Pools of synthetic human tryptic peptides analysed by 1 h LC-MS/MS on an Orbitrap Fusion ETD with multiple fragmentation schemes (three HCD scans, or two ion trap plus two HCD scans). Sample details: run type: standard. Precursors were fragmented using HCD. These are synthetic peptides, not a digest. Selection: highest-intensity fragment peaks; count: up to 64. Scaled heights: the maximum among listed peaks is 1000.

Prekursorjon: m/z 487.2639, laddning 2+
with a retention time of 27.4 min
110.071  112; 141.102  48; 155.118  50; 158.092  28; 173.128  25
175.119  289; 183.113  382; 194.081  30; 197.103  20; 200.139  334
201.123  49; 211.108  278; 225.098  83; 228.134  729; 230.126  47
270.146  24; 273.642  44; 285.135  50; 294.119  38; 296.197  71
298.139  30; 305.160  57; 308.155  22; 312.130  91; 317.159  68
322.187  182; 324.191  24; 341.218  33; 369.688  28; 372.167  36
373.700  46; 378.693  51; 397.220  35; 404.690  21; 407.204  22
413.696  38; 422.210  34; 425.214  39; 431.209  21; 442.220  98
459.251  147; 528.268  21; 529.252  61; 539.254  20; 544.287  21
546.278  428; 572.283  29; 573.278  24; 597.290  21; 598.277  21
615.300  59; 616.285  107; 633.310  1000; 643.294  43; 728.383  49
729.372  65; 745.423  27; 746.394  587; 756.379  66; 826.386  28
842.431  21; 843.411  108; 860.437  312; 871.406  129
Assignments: y1 at 175.119 | y2 at 322.187 | y3 at 459.251 | y4 at 546.278 | y4 2+ at 273.642 | y5 at 633.310 | y5 2+ at 317.159 | y6 at 746.394 | y6 2+ at 373.700 | y7 at 860.437 | b2 at 228.134 | b3 at 341.218 | y1-NH3 at 158.092 | y2-NH3 at 305.160 | y3-NH3 at 442.220 | y4-H2O at 528.268 | y4-NH3 at 529.252 | y5-H2O at 615.300 | y5-NH3 at 616.285 | y5-H2O 2+ at 308.155 | y6-H2O at 728.383 | y6-NH3 at 729.372 | y7-H2O at 842.431 | y7-NH3 at 843.411 | y7-NH3 2+ at 422.210 | b2-NH3 at 211.108 | b3-NH3 at 324.191 | a2 at 200.139 | internal LS-CO at 173.128 | internal LS-H2O at 183.113 | internal SH-CO at 197.103 | internal LS at 201.123 | internal SH at 225.098 | internal HF at 285.135 | internal SSH-H2O at 294.119 | internal SSH at 312.130 | internal SHF at 372.167 | internal LSSH at 425.214 | imm. H at 110.071
Likeliest peptide: LNLSSHFR
Confidence: near certain, 99%
Modifications: none; Monoisotopic mass: 972.5141 Da; Error: -0.9 ppm; Explained intensity: 87%; Cleavages seen: 7 of 7; Order not fixed by the main ion series: none